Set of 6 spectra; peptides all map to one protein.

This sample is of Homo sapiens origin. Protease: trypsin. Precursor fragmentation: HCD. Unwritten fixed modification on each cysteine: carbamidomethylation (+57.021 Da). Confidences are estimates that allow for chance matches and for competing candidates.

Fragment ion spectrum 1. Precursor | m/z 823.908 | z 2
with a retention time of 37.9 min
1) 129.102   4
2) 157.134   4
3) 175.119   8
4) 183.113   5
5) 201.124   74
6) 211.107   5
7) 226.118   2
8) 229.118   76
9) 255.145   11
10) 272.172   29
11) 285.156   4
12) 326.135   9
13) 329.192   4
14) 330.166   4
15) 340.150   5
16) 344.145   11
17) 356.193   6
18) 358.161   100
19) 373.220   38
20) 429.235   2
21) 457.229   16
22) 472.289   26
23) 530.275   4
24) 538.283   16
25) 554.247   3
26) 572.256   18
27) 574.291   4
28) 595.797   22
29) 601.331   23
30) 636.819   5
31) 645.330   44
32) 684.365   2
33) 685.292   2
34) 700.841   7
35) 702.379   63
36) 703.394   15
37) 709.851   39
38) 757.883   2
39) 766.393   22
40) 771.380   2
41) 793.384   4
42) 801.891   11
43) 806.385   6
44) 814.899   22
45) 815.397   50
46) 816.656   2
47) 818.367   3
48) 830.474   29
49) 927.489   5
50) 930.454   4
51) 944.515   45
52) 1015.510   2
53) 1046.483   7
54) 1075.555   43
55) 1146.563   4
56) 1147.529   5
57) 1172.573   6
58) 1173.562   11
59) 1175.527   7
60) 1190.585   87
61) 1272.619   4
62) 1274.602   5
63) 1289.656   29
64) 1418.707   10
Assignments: 358.161 b(3); 1190.585 y(10); 229.118 b(2); 201.124 a(2); 702.379 y(6); 815.397 parent-NH3 2+; 944.515 y(8); 645.330 y(11) 2+; 1075.555 y(9); 709.851 y(12) 2+; 373.220 y(3); 830.474 y(7); 1289.656 y(11); 272.172 y(2); 472.289 y(4); 601.331 y(5); 814.899 parent-H2O 2+; 766.393 y(13) 2+; 595.797 y(10) 2+; 572.256 b(5); 538.283 y(9) 2+; 457.229 b(4); 1173.562 y(10)-NH3; 344.145 int. EVD; 255.145 y(2)-NH3; 1418.707 y(12); 326.135 int. EVD-H2O; 175.119 y(1); 700.841 y(12)-H2O 2+; 1046.483 b(9); 1175.527 b(10); 356.193 y(3)-NH3; 1172.573 y(10)-H2O; 1147.529 a(10); 636.819 y(11)-NH3 2+; 1274.602 b(11); 211.107 b(2)-H2O; 340.150 b(3)-H2O; 927.489 y(8)-NH3; 330.166 a(3); 1272.619 y(11)-NH3; 554.247 b(5)-H2O; 429.235 a(4); 684.365 y(6)-H2O; 685.292 b(6)-H2O; 757.883 y(13)-NH3 2+
Peptide call: DLEVDMNKTEVTPR
Confidence in the match: 99%
Alternative assignments: n/a

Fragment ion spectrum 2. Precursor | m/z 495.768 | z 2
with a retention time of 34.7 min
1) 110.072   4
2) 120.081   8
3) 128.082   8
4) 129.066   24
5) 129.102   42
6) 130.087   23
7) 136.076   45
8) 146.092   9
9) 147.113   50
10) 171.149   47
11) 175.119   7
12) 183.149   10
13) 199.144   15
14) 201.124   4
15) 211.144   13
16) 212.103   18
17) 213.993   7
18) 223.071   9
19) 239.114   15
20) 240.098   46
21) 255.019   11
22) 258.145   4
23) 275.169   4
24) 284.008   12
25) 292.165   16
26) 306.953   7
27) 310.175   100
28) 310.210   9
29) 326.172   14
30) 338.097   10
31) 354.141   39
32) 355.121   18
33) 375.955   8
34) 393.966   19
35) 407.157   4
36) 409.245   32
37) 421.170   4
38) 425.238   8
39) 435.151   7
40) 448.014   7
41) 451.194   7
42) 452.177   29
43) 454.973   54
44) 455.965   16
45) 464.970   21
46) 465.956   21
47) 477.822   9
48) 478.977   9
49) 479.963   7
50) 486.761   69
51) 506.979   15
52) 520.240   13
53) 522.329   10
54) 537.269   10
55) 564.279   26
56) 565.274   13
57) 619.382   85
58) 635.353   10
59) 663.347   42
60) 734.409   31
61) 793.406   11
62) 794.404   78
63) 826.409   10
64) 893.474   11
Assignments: 310.175 y(2); 619.382 y(5); 486.761 parent-H2O 2+; 147.113 y(1); 240.098 b(2)-NH3; 136.076 immonium Y; 663.347 b(6)-H2O; 129.102 y(1)-H2O; 354.141 b(3)-H2O; 409.245 y(3); 734.409 y(6); 452.177 b(4)-NH3; 564.279 b(5)-H2O; 130.087 y(1)-NH3; 292.165 y(2)-H2O; 239.114 b(2)-H2O; 326.172 int. DPL; 211.144 int. PL; 522.329 y(4); 826.409 b(7)-H2O; 183.149 int. PL-CO; 425.238 int. DPLV; 451.194 b(4)-H2O
Peptide call: QQDPLVYK
Confidence in the match: 99%
Alternative assignments: n/a

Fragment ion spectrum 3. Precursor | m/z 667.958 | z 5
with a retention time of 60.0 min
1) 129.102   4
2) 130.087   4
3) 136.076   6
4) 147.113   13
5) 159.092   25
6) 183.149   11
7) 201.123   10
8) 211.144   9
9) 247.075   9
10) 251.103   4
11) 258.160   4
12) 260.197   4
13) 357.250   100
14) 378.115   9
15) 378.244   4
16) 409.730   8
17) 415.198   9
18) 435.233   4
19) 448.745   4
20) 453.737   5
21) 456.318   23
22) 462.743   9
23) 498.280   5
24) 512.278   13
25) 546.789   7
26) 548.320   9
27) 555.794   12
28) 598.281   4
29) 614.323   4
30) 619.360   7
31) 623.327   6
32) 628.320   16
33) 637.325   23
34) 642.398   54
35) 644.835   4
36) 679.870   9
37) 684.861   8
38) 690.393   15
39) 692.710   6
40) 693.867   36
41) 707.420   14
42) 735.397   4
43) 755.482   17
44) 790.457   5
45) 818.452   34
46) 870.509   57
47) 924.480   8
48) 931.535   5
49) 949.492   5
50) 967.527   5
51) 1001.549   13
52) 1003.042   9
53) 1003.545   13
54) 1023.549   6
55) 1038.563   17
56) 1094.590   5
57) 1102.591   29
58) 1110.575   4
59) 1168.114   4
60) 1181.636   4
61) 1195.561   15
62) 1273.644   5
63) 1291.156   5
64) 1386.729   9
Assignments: 357.250 y(3); 870.509 y(7); 642.398 y(5); 693.867 b(12) 2+; 1102.591 b(20) 2+; 159.092 immonium W; 637.325 b(11) 2+; 456.318 y(4); 1038.563 b(19) 2+; 755.482 y(6); 628.320 b(11)-H2O 2+; 512.278 b(9) 2+; 1001.549 y(8); 147.113 y(1); 1003.545 b(18) 2+ iso1; 555.794 b(10) 2+; 183.149 int. LP-CO; 201.123 int. TV; 1003.042 b(18) 2+; 462.743 b(8) 2+; 415.198 int. DIW; 247.075 int. MD; 548.320 int. PLSHI; 211.144 int. LP; 1386.729 b(12); 378.115 int. MMD; 924.480 b(8); 684.861 b(12)-H2O 2+; 619.360 int. PLSHIA; 546.789 b(10)-H2O 2+; 136.076 immonium Y; 1023.549 b(9); 692.710 b(19) 3+; 1273.644 b(11); 1291.156 b(23) 2+; 967.527 b(17) 2+; 453.737 b(8)-H2O 2+; 130.087 y(1)-NH3; 260.197 y(2); 251.103 int. SY; 735.397 b(20) 3+; 435.233 int. PLSH; 1168.114 b(21) 2+; 129.102 y(1)-H2O; 378.244 y(6) 2+; 1110.575 b(10)
Peptide call: LTDKHETVVSYLPLSHIAAQMMDIWVPIK
Confidence in the match: 99%
Alternative assignments: n/a

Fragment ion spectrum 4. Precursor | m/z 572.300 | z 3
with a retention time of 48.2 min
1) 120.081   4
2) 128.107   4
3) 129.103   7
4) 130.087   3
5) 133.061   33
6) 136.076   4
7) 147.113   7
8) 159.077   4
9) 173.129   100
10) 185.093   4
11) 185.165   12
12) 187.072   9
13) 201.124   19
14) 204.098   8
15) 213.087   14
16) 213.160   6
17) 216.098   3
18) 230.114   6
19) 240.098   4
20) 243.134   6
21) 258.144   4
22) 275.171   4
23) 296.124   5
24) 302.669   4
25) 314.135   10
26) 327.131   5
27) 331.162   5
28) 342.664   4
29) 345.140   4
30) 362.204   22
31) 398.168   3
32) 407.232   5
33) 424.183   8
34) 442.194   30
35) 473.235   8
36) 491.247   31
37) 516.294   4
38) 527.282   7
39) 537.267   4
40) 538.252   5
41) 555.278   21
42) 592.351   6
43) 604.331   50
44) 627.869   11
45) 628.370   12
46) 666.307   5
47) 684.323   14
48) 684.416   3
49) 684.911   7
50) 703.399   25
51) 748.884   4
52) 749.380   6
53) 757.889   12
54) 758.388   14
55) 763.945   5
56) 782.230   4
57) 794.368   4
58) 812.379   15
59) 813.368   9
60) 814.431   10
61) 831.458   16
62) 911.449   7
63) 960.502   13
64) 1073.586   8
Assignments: 173.129 a(2); 604.331 y(5); 491.247 y(4); 442.194 int. PDTQ; 703.399 y(6); 362.204 y(3); 555.278 int. PDTQL; 201.124 b(2); 831.458 y(7); 213.087 int. PD; 684.323 int. PDTQLE; 758.388 y(13) 2+ iso1; 960.502 y(8); 185.165 int. VI-CO; 757.889 y(13) 2+; 314.135 int. PDT; 814.431 y(14) 2+; 473.235 y(4)-H2O; 1073.586 y(9); 147.113 y(1); 129.103 y(1)-H2O; 749.380 y(13)-NH3 2+; 243.134 int. LE; 213.160 int. VI; 230.114 int. TQ; 327.131 int. DTQ-H2O; 407.232 y(7)-H2O 2+; 296.124 int. PDT-H2O; 258.144 y(2)-NH3; 185.093 int. PD-CO; 345.140 int. DTQ; 302.669 y(5) 2+; 275.171 y(2); 748.884 y(13)-H2O 2+; 130.087 y(1)-NH3; 216.098 int. SQ
Peptide call: SIPDTQLEQVIESQK
Confidence in the match: 99%
Alternative assignments: n/a

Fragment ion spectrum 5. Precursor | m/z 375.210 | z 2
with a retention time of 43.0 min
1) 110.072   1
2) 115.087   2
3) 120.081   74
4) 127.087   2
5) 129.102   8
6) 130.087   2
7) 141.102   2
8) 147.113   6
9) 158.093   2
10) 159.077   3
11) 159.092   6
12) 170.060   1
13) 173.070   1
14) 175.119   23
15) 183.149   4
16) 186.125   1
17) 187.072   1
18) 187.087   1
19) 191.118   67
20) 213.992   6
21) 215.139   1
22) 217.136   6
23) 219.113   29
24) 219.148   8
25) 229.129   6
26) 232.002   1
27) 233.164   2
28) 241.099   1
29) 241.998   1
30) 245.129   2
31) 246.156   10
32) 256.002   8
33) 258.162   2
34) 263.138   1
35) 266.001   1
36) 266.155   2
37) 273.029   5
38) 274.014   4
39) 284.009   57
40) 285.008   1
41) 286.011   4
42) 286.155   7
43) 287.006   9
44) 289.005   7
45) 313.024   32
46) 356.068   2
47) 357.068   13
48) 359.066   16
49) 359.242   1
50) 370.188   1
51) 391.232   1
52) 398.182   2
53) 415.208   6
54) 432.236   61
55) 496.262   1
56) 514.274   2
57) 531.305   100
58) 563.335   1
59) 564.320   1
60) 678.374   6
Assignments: 531.305 y(4); 120.081 immonium F; 191.118 a(2); 432.236 y(3); 219.113 b(2); 175.119 y(1); 246.156 y(2); 286.155 int. VW; 678.374 y(5); 159.092 immonium W; 229.129 y(2)-NH3; 415.208 y(3)-NH3; 514.274 y(4)-NH3; 258.162 int. VW-CO; 266.155 y(4) 2+; 158.093 y(1)-NH3
Peptide call: AFVWAR
Confidence in the match: 99%
Alternative assignments: n/a

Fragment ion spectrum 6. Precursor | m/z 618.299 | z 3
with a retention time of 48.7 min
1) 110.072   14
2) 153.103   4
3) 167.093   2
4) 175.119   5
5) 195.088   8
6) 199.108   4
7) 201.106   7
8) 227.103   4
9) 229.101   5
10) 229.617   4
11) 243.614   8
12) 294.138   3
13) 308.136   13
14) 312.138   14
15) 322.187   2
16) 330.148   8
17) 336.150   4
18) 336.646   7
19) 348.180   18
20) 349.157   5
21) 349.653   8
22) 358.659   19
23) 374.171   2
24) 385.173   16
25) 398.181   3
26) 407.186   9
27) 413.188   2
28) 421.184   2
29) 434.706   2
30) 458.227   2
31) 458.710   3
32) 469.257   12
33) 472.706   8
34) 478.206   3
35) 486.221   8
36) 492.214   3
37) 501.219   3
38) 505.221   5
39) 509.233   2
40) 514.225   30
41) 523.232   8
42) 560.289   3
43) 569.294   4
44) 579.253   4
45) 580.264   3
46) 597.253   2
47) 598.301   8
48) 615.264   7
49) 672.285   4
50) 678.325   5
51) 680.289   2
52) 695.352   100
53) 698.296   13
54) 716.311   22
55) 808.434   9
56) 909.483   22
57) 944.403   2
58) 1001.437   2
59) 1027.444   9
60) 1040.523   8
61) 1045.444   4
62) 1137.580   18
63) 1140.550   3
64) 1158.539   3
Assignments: 695.352 y(5); 514.225 b(10)-H2O 2+; 909.483 y(7); 716.311 b(7); 358.659 b(7) 2+; 348.180 y(5) 2+; 1137.580 y(9); 312.138 int. TPM-H2O; 110.072 immonium H; 698.296 b(7)-H2O; 308.136 b(6) 2+; 469.257 y(3); 407.186 b(8) 2+; 1027.444 b(10)-H2O; 808.434 y(6); 330.148 int. TPM; 472.706 b(9) 2+; 598.301 y(4); 523.232 b(10) 2+; 486.221 b(5); 349.653 b(7)-H2O 2+; 243.614 b(5) 2+; 1040.523 y(8); 195.088 b(2); 615.264 b(6); 201.106 int. PM-CO; 678.325 y(5)-NH3; 229.101 int. PM; 175.119 y(1); 1045.444 b(10); 199.108 int. TP; 227.103 int. PE; 569.294 y(9) 2+; 398.181 b(8)-H2O 2+; 1158.539 b(11); 560.289 y(9)-H2O 2+; 458.227 a(5); 944.403 b(9); 167.093 a(2); 374.171 int. PEF; 322.187 y(2); 597.253 b(6)-H2O; 421.184 int. PGHE
Peptide call: HGPGHETPMTIPEFFR
Confidence in the match: 99%
Alternative assignments: n/a

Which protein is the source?
Long-chain-fatty-acid--CoA ligase ACSBG2 (ACSBG2, Q5FVE4).

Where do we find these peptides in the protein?
DLEVDMNKTEVTPR (13-26), HGPGHETPMTIPEFFR (43-58), SIPDTQLEQVIESQK (206-220), LTDKHETVVSYLPLSHIAAQMMDIWVPIK (260-288), AFVWAR (345-350), QQDPLVYK (598-605).

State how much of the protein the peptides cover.
88 of 666 residues covered (13%).